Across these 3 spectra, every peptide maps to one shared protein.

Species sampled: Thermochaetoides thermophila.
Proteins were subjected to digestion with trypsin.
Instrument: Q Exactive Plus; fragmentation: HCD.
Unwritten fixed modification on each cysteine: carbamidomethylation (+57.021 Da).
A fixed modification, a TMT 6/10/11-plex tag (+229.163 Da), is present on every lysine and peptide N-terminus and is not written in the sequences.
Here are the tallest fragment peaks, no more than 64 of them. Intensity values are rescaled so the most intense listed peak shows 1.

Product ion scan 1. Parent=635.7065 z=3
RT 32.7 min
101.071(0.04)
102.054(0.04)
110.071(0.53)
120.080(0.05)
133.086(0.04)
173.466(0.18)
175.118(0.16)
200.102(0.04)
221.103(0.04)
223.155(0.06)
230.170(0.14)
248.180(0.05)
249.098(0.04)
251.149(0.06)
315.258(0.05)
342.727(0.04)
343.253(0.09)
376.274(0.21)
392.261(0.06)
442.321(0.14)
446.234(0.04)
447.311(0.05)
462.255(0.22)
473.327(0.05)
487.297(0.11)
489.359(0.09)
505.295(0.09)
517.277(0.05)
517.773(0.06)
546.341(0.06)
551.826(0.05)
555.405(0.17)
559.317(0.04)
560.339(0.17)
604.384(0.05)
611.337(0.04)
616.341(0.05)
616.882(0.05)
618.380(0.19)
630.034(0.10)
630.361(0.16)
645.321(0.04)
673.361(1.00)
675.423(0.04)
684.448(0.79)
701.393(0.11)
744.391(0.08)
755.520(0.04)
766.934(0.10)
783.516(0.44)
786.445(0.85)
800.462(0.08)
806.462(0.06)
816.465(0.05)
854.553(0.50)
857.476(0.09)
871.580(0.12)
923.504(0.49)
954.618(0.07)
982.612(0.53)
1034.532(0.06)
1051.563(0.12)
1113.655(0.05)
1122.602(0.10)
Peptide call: LVLEVAQHLGENVVR (almost certain)
Labelled peaks:
101.071(0.04) [Q immonium]
102.054(0.04) [E immonium]
110.071(0.53) [H immonium]
120.080(0.05) [unknown]
133.086(0.04) [unknown]
173.466(0.18) [unknown]
175.118(0.16) [y1]
200.102(0.04) [internal AQ]
221.103(0.04) [unknown]
223.155(0.06) [internal HL-28]
230.170(0.14) [tag ion]
248.180(0.05) [unknown]
249.098(0.04) [unknown]
251.149(0.06) [internal HL]
315.258(0.05) [a1]
342.727(0.04) [unknown]
343.253(0.09) [b1]
376.274(0.21) [unknown]
392.261(0.06) [unknown]
442.321(0.14) [b2]
446.234(0.04) [unknown]
447.311(0.05) [unknown]
462.255(0.22) [y8^2+]
473.327(0.05) [unknown]
487.297(0.11) [y4]
489.359(0.09) [unknown]
505.295(0.09) [unknown]
517.277(0.05) [y9-18^2+]
517.773(0.06) [y9-17^2+]
546.341(0.06) [unknown]
551.826(0.05) [b8-17^2+]
555.405(0.17) [b3]
559.317(0.04) [unknown]
560.339(0.17) [b8^2+]
604.384(0.05) [unknown]
611.337(0.04) [y11^2+]
616.341(0.05) [y5]
616.882(0.05) [b9^2+]
618.380(0.19) [unknown]
630.034(0.10) [parent-17^3+]
630.361(0.16) [unknown]
645.321(0.04) [unknown]
673.361(1.00) [y6]
675.423(0.04) [unknown]
684.448(0.79) [b4]
701.393(0.11) [b11-17^2+]
744.391(0.08) [unknown]
755.520(0.04) [a5]
766.934(0.10) [b12^2+]
783.516(0.44) [b5]
786.445(0.85) [y7]
800.462(0.08) [unknown]
806.462(0.06) [unknown]
816.465(0.05) [b13^2+]
854.553(0.50) [b6]
857.476(0.09) [unknown]
871.580(0.12) [unknown]
923.504(0.49) [y8]
954.618(0.07) [a7]
982.612(0.53) [b7]
1034.532(0.06) [y9-17]
1051.563(0.12) [y9]
1113.655(0.05) [unknown]
1122.602(0.10) [y10]

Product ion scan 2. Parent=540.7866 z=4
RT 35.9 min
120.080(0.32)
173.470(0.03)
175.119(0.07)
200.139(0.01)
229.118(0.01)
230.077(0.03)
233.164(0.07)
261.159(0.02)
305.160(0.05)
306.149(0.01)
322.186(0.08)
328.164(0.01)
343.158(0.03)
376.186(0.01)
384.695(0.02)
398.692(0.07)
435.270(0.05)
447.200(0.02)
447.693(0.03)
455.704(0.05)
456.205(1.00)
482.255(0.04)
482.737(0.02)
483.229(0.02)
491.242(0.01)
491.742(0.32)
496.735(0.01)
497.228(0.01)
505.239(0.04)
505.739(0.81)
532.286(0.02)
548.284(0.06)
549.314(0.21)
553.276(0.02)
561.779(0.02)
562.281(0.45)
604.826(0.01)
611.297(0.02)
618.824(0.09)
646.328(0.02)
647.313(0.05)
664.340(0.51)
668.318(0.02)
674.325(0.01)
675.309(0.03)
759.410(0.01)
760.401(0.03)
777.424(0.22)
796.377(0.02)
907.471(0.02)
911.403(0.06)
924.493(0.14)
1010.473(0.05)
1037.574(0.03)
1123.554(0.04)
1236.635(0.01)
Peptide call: DHEGQDVLLFIDNIFR (almost certain)
Labelled peaks:
120.080(0.32) [F immonium]
173.470(0.03) [unknown]
175.119(0.07) [y1]
200.139(0.01) [unknown]
229.118(0.01) [internal ID]
230.077(0.03) [internal DN]
233.164(0.07) [internal LF-28]
261.159(0.02) [internal LF]
305.160(0.05) [y2-17]
306.149(0.01) [b3^2+]
322.186(0.08) [y2]
328.164(0.01) [unknown]
343.158(0.03) [internal QDV]
376.186(0.01) [internal FID]
384.695(0.02) [unknown]
398.692(0.07) [b5^2+]
435.270(0.05) [y3]
447.200(0.02) [b6-18^2+]
447.693(0.03) [b6-17^2+]
455.704(0.05) [unknown]
456.205(1.00) [b6^2+]
482.255(0.04) [b2]
482.737(0.02) [unknown]
483.229(0.02) [unknown]
491.242(0.01) [unknown]
491.742(0.32) [unknown]
496.735(0.01) [b7-18^2+]
497.228(0.01) [b7-17^2+]
505.239(0.04) [unknown]
505.739(0.81) [b7^2+]
532.286(0.02) [y4-17]
548.284(0.06) [unknown]
549.314(0.21) [y4]
553.276(0.02) [b8-18^2+]
561.779(0.02) [unknown]
562.281(0.45) [b8^2+]
604.826(0.01) [unknown]
611.297(0.02) [b3]
618.824(0.09) [b9^2+]
646.328(0.02) [y5-18]
647.313(0.05) [y5-17]
664.340(0.51) [y5]
668.318(0.02) [b4]
674.325(0.01) [unknown]
675.309(0.03) [unknown]
759.410(0.01) [y6-18]
760.401(0.03) [y6-17]
777.424(0.22) [y6]
796.377(0.02) [b5]
907.471(0.02) [y7-17]
911.403(0.06) [b6]
924.493(0.14) [y7]
1010.473(0.05) [b7]
1037.574(0.03) [y8]
1123.554(0.04) [b8]
1236.635(0.01) [b9]

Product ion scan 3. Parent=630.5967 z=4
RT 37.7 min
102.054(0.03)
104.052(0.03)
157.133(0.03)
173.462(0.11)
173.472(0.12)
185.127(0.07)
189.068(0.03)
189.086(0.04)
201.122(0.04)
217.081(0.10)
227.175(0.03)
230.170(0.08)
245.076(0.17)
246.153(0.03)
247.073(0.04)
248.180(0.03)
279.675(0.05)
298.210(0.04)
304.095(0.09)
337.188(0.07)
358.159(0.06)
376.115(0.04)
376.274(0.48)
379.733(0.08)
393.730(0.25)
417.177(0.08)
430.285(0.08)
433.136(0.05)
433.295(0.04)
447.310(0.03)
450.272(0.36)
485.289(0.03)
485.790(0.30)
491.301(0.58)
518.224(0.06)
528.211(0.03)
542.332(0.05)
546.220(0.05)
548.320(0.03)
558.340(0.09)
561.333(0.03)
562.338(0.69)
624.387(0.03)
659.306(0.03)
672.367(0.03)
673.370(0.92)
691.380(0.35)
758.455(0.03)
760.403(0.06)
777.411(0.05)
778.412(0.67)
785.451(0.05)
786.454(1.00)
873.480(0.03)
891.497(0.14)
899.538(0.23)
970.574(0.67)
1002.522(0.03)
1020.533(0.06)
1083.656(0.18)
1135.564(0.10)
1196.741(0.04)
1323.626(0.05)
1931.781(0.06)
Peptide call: SLQDIIAILGMDELSEADK (almost certain)
Labelled peaks:
102.054(0.03) [E immonium]
104.052(0.03) [M immonium]
157.133(0.03) [internal IA-28]
173.462(0.11) [unknown]
173.472(0.12) [unknown]
185.127(0.07) [internal IA]
189.068(0.03) [internal GM]
189.086(0.04) [internal SE-28]
201.122(0.04) [internal LS]
217.081(0.10) [internal SE]
227.175(0.03) [internal II]
230.170(0.08) [tag ion]
245.076(0.17) [internal DE]
246.153(0.03) [y2^2+]
247.073(0.04) [internal MD]
248.180(0.03) [unknown]
279.675(0.05) [unknown]
298.210(0.04) [internal IIA]
304.095(0.09) [internal GMD]
337.188(0.07) [y4-18^2+]
358.159(0.06) [internal DEL]
376.115(0.04) [internal MDE]
376.274(0.48) [y1]
379.733(0.08) [unknown]
393.730(0.25) [unknown]
417.177(0.08) [internal LGMD]
430.285(0.08) [b2]
433.136(0.05) [internal GMDE]
433.295(0.04) [unknown]
447.310(0.03) [unknown]
450.272(0.36) [unknown]
485.289(0.03) [unknown]
485.790(0.30) [unknown]
491.301(0.58) [y2]
518.224(0.06) [unknown]
528.211(0.03) [unknown]
542.332(0.05) [unknown]
546.220(0.05) [unknown]
548.320(0.03) [unknown]
558.340(0.09) [b3]
561.333(0.03) [unknown]
562.338(0.69) [y3]
624.387(0.03) [unknown]
659.306(0.03) [unknown]
672.367(0.03) [unknown]
673.370(0.92) [b4]
691.380(0.35) [y4]
758.455(0.03) [a5]
760.403(0.06) [y5-18]
777.411(0.05) [unknown]
778.412(0.67) [y5]
785.451(0.05) [unknown]
786.454(1.00) [b5]
873.480(0.03) [y6-18]
891.497(0.14) [y6]
899.538(0.23) [b6]
970.574(0.67) [b7]
1002.522(0.03) [y7-18]
1020.533(0.06) [y7]
1083.656(0.18) [b8]
1135.564(0.10) [y8]
1196.741(0.04) [b9]
1323.626(0.05) [y10]
1931.781(0.06) [unknown]

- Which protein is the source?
  ATP synthase subunit beta (CTHT_0006240, G0RYC9, Chaetomium thermophilum).

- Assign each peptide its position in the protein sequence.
  LVLEVAQHLGENVVR (88-102), DHEGQDVLLFIDNIFR (287-302), SLQDIIAILGMDELSEADK (425-443).

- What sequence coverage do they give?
  50 of 524 residues (10%).